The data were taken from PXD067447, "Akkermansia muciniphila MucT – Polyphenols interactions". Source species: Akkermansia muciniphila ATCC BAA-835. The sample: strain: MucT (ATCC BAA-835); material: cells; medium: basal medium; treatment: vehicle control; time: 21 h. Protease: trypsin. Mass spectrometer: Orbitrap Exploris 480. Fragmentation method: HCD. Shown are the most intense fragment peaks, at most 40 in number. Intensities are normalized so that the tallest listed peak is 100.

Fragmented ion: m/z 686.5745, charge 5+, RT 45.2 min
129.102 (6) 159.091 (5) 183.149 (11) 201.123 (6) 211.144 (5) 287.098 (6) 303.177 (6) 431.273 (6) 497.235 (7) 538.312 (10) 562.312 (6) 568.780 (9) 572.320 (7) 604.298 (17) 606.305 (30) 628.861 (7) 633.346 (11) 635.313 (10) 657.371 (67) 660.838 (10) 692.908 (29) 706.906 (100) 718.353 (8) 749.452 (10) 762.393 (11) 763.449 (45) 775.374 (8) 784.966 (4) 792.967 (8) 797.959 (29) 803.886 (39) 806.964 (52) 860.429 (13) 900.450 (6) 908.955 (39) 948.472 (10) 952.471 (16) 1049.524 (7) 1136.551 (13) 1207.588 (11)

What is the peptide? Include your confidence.
MTDRRIVITGIGVISPLGNDLASTWEAMKAGR, strong

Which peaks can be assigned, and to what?
imm. W (159.091), int PL-CO (183.149), int IS (201.123), int PL (211.144), int GND (287.098), y3 (303.177), y4 (431.273), int PLGND (497.235), b15 3+ (538.312), y5 (562.312), y10 2+ (568.780), b10 2+ (572.320), y11 2+ (604.298), y17 3+ (606.305), b11 2+ (628.861), y6 (633.346), y18 3+ (635.313), b12 2+ (657.371), y12 2+ (660.838), b13 2+ (706.906), y13 2+ (718.353), y7 (762.393), b14 2+ (763.449), y14 2+ (775.374), b15-H2O 2+ (797.959), y15 2+ (803.886), b15 2+ (806.964), y16 2+ (860.429), y17 2+ (908.955), y8 (948.472), y18 2+ (952.471), y9 (1049.524), y10 (1136.551), y11 (1207.588)

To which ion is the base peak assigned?
Ion: b13 2+. m/z: 706.906. Corresponds to the first 13 residues (MTDRRIVITGIGV), charge 2+.

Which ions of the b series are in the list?
b10, b11, b12, b13, b14 and b15.